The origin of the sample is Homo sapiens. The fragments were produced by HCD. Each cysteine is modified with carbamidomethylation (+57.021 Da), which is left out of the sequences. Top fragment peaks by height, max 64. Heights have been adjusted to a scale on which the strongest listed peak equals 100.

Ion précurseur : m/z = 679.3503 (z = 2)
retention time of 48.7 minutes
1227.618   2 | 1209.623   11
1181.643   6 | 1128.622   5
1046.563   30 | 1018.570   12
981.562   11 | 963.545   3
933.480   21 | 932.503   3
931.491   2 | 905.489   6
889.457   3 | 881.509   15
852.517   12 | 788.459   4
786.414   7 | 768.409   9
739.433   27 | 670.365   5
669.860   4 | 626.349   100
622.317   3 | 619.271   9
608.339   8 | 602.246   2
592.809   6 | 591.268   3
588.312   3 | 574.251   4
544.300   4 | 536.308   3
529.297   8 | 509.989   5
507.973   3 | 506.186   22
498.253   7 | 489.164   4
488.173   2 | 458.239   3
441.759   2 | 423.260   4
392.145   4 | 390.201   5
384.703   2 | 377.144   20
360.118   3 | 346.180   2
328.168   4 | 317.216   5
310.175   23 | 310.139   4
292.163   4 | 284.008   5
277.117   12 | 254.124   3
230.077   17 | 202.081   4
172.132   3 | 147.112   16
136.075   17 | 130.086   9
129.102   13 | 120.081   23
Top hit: NDFEILPPDIGK (near certain)
Chemical formula: C62H96N14O20
Precursor error: -4.8 ppm
Bonds covered: 8 of 11
Species: Homo sapiens
Residues the ladder does not order: N1-D2, P8-D9, I10-G11
Fragment matches: 626.35 [y6+], 739.43 [y7+], 120.08 [imm. F], 506.19 [b4+], 377.14 [b3+], 230.08 [b2+], 147.11 [y1+], 129.10 [y1-H2O+], 852.52 [y8+], 277.12 [internal FE], 981.56 [y9+], 619.27 [b5+], 130.09 [y1-NH3+], 608.34 [y6-H2O+], 529.30 [y5+], 390.20 [internal FEI], 317.22 [y3+], 1128.62 [y10+], 202.08 [a2+], 310.14 [internal PPD], 392.15 [internal DFE], 489.16 [b4-NH3+], 360.12 [b3-NH3+], 963.55 [y9-H2O+], 488.17 [b4-H2O+], 602.25 [b5-NH3+]